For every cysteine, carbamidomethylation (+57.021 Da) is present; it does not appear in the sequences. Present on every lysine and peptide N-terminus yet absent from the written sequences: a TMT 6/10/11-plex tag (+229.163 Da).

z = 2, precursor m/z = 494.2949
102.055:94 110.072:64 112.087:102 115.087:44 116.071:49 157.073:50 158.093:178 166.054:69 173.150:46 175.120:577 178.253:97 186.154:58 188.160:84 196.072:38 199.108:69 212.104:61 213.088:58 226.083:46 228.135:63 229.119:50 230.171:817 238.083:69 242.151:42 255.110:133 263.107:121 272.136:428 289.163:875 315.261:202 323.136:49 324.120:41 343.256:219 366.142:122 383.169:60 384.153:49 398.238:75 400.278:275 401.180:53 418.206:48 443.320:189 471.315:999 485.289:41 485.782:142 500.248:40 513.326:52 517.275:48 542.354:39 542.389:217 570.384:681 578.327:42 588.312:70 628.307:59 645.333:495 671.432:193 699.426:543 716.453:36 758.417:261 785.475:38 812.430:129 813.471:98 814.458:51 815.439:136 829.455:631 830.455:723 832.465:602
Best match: LGAVQ[Deamidated]NR, 99%
Modifications: deamidation on Q5; Elemental formula: C39[13C]4H75N12[15N]O13; Precursor error: +4.1 ppm; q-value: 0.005; Source protein: Flagellin (Dhaf_4189, B8FTV4); Position in protein: 316-322; Residues the ladder does not order: none
Annotation: 471.315 = b3 | 289.163 = y2 | 230.171 = intact tag | 570.384 = b4 | 175.120 = y1 | 699.426 = b5 | 645.333 = y6 | 272.136 = y2-NH3 | 400.278 = b2 | 343.256 = b1 | 542.389 = a4 | 315.261 = a1 | 671.432 = a5 | 443.320 = a3 | 158.093 = y1-NH3 | 485.782 = p-NH3(2+) | 112.087 = imm R-NH3 | 813.471 = b6 | 588.312 = y5 | 228.135 = int GAV | 628.307 = y6-NH3 | 401.180 = y3-NH3 | 229.119 = int VQ[Deamidated] | 418.206 = y3 | 517.275 = y4 | 485.289 = p-H2O(2+) | 500.248 = y4-NH3 | 785.475 = a6

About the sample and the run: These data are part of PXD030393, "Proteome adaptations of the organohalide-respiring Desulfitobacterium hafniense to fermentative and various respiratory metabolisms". Material from Desulfitobacterium hafniense DCB-2 was analysed. Conditions of this sample: strain: DCB-2; material: cells; extract: OFF-Gel peptide fraction; fraction: 03. The peptides come from proteins digested with trypsin. Spectra were recorded on Orbitrap Fusion Lumos using HCD fragmentation.